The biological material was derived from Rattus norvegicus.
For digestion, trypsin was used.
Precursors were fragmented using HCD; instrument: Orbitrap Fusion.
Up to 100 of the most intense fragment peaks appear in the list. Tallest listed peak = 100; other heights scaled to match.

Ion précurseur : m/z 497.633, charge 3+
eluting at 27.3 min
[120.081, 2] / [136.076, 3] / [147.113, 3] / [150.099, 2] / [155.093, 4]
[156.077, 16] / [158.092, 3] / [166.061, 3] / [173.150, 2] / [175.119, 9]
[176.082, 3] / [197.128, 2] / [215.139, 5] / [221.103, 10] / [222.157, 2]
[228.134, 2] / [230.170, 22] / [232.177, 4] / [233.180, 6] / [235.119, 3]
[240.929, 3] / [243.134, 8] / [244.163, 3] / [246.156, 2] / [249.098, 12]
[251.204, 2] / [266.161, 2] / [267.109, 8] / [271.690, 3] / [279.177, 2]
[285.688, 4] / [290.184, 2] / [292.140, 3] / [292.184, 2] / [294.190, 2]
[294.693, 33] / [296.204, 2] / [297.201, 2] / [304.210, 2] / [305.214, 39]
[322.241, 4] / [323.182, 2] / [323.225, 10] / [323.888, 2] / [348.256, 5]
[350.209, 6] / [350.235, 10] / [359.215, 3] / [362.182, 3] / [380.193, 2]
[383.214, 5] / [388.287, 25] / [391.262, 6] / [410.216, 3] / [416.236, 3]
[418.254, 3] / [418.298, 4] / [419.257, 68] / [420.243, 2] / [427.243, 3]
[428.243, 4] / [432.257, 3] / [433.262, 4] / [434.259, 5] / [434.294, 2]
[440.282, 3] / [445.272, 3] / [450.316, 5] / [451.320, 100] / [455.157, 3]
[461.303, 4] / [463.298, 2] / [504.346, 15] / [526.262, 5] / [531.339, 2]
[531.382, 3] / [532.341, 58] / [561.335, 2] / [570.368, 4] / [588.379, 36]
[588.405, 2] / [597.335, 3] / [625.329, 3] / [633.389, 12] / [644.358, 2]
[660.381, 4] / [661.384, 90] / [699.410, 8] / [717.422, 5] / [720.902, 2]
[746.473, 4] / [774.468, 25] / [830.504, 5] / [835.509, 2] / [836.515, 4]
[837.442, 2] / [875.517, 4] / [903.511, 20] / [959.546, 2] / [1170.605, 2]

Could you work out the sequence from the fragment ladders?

The precursor ion (m/z 497.633, charge 3+) has a neutral mass of 1489.877 Da.

y fragments, read from the C-terminus, starting with one water and one proton (19.018):
y1 451.320: +432.302 = K(+304.21)
y2 588.379: +137.059 = H
y3 717.422: +129.043 = E
y4 830.504: +113.082 = L/I
y5 959.546: +129.042 = E
The last y ion falls 531.34 short of MH+, which corresponds to possibly A + R, or L/I + N, or Q + V, after taking off the terminal +304.21

b series from the N-terminal end, starting value H+ (1.007):
b1 419.257: +418.250 = N with the terminal +304.21
b2 532.341: +113.084 = L/I
b3 661.384: +129.043 = E
b4 774.468: +113.084 = L/I
b5 903.511: +129.043 = E
MH+ - H2O - last b ion: 569.36 = possibly H + K(+304.21)

The peptide (+304.21)-NLELEHK(+304.21) is the match, with a theoretical mass of 1489.875 Da. Caveat: nothing in these steps tells L from I.

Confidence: secure, 99%
Labelled peaks: 451.320 y1, 661.384 b3, 419.257 b1, 532.341 b2, 305.214 whole tag, 588.379 y2, 294.693 y2^2+, 774.468 b4, 903.511 b5, 504.346 a2, 249.098 int. EH-H2O, 633.389 a3, 699.410 y3-H2O, 267.109 int. EH, 243.134 int. LE, 391.262 a1, 350.209 y3-H2O^2+, 215.139 int. LE-CO, 717.422 y3, 830.504 y4, 746.473 a4, 875.517 a5, 570.368 y2-H2O, 362.182 int. LEH-H2O, 359.215 y3^2+, 644.358 b3-NH3, 380.193 int. LEH, 959.546 y5, 434.294 y1-NH3